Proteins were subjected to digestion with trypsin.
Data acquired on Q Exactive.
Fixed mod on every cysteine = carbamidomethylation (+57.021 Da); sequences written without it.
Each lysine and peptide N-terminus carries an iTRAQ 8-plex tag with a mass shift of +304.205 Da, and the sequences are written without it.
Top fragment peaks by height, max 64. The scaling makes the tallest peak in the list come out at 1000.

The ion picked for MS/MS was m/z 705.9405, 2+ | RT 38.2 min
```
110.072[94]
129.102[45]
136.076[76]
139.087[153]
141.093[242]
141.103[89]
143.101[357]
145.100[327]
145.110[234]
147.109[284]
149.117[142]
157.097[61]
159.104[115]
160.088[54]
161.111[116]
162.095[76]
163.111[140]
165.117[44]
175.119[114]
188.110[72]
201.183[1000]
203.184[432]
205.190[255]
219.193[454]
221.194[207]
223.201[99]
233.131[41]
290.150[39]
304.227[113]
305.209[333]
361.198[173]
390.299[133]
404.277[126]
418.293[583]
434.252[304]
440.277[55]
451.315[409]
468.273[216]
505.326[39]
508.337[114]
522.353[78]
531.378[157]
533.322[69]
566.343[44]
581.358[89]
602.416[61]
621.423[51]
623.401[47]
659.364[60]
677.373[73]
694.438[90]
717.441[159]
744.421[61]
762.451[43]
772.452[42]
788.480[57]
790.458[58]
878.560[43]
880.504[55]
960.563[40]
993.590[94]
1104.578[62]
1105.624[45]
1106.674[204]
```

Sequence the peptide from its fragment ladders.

The precursor at m/z 705.9405, charge 2+, has a neutral mass of 1409.866 Da.

y ions: C-terminus first, starting mass water plus a proton (19.018):
y1 451.315: +432.297 = K(+304.21)
y2 522.353: +71.038 = A
y3 623.401: +101.048 = T
y4 694.438: +71.037 = A
y? 880.504: +186.066 = a gap that fits W, or A + D, or E + G (order open)
y? 993.590: +113.086 = L/I
From the final y ion to the full peptide (MH+): 417.28 = L/I with the terminal +304.21

The b ladder begins at 1.007 (a proton) and is read from the N-terminus:
b1 418.293: +417.286 = L/I with the terminal +304.21
b2 531.378: +113.085 = L/I
b3 602.416: +71.038 = A
b4 717.441: +115.025 = D
b5 788.480: +71.039 = A
b7 960.563: +172.083 = a gap that fits A + T (order open)
Beyond the last b ion, up to the whole peptide (MH+, less water): 432.30 = K(+304.21)

The peptide in the match is ILADATAK, at 1409.870 Da by calculation. Telling L from I takes more than these masses.

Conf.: 99%
Peak assignments: 305.209 [whole tag]; 390.299 [a1+]; 418.293 [b1+]; 451.315 [y1+]; 505.326 [y2-NH3+]; 522.353 [y2+]; 531.378 [b2+]; 602.416 [b3+]; 623.401 [y3+]; 694.438 [y4+]; 717.441 [b4+]; 788.480 [b5+]; 880.504 [y6+]; 960.563 [b7+]; 993.590 [y7+]